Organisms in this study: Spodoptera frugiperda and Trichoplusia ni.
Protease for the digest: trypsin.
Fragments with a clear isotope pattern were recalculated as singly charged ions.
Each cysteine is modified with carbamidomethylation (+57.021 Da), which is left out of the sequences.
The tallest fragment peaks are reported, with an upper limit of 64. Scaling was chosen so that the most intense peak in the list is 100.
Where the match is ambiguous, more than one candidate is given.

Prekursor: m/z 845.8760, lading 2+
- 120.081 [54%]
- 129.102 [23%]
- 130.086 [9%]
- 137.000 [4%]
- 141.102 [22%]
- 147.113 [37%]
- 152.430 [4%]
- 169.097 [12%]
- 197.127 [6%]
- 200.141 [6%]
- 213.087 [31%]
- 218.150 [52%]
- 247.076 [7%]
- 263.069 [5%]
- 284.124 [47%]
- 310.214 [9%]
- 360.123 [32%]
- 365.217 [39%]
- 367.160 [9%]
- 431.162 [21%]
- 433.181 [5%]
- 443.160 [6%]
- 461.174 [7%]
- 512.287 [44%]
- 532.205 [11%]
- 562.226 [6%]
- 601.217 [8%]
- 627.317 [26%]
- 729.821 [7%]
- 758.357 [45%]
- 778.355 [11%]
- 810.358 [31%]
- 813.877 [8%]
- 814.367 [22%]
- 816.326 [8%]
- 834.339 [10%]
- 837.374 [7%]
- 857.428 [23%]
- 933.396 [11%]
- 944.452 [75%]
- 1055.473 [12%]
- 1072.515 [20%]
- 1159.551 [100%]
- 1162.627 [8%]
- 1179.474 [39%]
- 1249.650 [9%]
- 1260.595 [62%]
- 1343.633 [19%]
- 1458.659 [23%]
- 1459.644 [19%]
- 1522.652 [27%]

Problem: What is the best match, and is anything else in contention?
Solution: APDM(ox)TSQSVMDFFAK - 99%

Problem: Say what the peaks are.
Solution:
m/z 1159.551: y10
m/z 944.452: y8
m/z 1260.595: y11
m/z 120.081: imm(F)
m/z 218.150: y2
m/z 284.124: b3
m/z 758.357: y6
m/z 512.287: y4
m/z 365.217: y3
m/z 1179.474: b11
m/z 147.113: y1
m/z 360.123: PDM(ox) internal
m/z 810.358: y14^2
m/z 213.087: PD internal
m/z 1522.652: y13
m/z 627.317: y5
m/z 857.428: y7
m/z 129.102: y1-H2O
m/z 1458.659: y13-CH4SO
m/z 141.102: a2
m/z 431.162: b4
m/z 1072.515: y9
m/z 1343.633: y12-CH4SO
m/z 1055.473: y9-NH3
m/z 169.097: b2
m/z 532.205: b5
m/z 933.396: b9
m/z 778.355: y14-CH4SO^2
m/z 834.339: b8
m/z 367.160: b4-CH4SO
m/z 130.086: y1-NH3
m/z 601.217: b6-H2O
m/z 816.326: b8-H2O
m/z 813.877: p-CH4SO^2
m/z 247.076: MD internal
m/z 837.374: p-NH3^2
m/z 461.174: PDM(ox)T internal
m/z 200.141: y2-H2O
m/z 263.069: DM(ox) internal

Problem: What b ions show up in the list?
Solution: b2, b3, b4, b5, b8, b9 and b11.

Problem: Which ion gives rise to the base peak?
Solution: m/z 1159.551 is labelled y10, which refers to the last 10 residues (SQSVMDFFAK), charge 1+.

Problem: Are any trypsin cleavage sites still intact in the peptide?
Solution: No, none.